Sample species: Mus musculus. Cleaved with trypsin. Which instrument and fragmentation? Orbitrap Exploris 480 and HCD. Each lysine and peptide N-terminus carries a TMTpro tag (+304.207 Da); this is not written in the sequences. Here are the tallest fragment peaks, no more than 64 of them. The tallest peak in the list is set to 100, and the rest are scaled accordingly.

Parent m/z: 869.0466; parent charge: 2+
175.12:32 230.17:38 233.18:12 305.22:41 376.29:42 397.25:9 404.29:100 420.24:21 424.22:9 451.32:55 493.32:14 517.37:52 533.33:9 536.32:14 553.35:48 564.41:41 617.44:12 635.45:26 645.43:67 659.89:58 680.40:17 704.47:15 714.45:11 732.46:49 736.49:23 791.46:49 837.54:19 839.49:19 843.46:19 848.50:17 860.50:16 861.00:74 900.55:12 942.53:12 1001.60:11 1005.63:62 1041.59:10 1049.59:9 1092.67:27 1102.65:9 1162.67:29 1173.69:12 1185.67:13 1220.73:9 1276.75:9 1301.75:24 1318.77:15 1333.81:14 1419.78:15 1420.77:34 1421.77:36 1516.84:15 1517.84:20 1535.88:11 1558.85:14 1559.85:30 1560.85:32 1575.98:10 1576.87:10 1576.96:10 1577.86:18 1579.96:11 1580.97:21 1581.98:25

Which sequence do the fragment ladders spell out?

The precursor appears at m/z 869.0466 with charge 2+; its neutral mass is 1736.079 Da.

Series: y; read from: C-terminus; start: water plus a proton (19.018):
y1 451.32: +432.30 = K(+304.21)
y2 564.41: +113.09 = L/I
y3 635.45: +71.04 = A
y4 736.49: +101.04 = T
y5 837.54: +101.05 = T
y7 1005.63: +168.09 = tentatively A + P, order unknown
y8 1092.67: +87.04 = S
y9 1220.73: +128.06 = Q
y10 1333.81: +113.08 = L/I
Last y ion to MH+: 403.28 = V with the terminal +304.21

The b series is read from the N-terminus and starts from a proton (1.007):
b1 404.29: +403.28 = V with the terminal +304.21
b2 517.37: +113.08 = L/I
b3 645.43: +128.06 = Q
b4 732.46: +87.03 = S
b6 900.55: +168.09 = tentatively A + P, order unknown
b7 1001.60: +101.05 = T
b8 1102.65: +101.05 = T
b9 1173.69: +71.04 = A
Spacing between the final b ion and MH+ minus water: 545.39 = tentatively K(+304.21) + L/I, order unknown

So far the sequence reads VLQS<gap 168.09>TTALK, with masses in place of the unread parts. L is written for L/I.

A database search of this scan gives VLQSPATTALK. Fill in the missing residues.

168.09 Da is PA, whose residues add up to 168.090.
The peptide's calculated mass is 1736.069 Da.

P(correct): 0.99
Peak assignments: 305.22 is tag ion, 376.29 is a1, 404.29 is b1, 451.32 is y1, 517.37 is b2, 564.41 is y2, 617.44 is a3, 635.45 is y3, 645.43 is b3, 704.47 is a4, 714.45 is b4-18, 732.46 is b4, 736.49 is y4, 837.54 is y5, 900.55 is b6, 1001.60 is b7, 1005.63 is y7, 1092.67 is y8, 1102.65 is b8, 1173.69 is b9, 1220.73 is y9, 1333.81 is y10
Probably co-isolated: DLFYVSRPPLAR, 2+, precursor 869.51. Ions: 175.12 is y1, 533.33 is b2, 553.35 is y5, 680.40 is b3, 843.46 is b4, 942.53 is b5, 1185.67 is b7, 1318.77 is y11